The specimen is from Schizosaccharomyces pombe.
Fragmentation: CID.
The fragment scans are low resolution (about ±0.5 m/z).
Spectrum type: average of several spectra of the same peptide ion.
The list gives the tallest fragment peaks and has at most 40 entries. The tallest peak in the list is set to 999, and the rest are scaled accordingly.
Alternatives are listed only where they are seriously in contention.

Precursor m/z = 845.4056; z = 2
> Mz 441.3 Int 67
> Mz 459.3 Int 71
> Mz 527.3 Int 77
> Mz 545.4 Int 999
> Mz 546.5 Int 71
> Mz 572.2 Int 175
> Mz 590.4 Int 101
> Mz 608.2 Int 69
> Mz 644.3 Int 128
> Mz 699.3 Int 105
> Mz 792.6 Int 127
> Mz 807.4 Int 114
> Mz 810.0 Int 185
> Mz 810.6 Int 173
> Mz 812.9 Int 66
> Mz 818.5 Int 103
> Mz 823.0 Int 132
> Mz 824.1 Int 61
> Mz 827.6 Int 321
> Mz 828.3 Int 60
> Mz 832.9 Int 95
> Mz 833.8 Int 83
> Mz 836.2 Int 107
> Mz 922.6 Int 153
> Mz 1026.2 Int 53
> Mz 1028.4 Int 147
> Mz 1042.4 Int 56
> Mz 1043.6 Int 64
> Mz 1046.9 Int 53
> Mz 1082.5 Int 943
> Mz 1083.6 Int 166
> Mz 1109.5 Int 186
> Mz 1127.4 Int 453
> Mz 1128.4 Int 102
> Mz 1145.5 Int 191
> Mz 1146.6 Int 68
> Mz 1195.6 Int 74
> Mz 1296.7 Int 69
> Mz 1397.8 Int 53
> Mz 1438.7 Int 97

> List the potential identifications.
* EYTTIC(cam)DYVPTLSK [firm]

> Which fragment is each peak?
y5-H2O+ 527.3, y5+ 545.4, y5+ M+1 546.5, b5-H2O+ 590.4, b5+ 608.2, y6+ 644.3, y12++ 699.3, y7+ 807.4, prec-H2O++ 836.2, y8+ 922.6, b8-H2O+ 1028.4, y9+ 1082.5, y9+ M+1 1083.6, b9-H2O+ 1127.4, b9-H2O+ M+1 1128.4, b9+ 1145.5, b9+ M+1 1146.6, y10+ 1195.6, y11+ 1296.7, y12+ 1397.8, b12-H2O+ 1438.7

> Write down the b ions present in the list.
b5 and b9.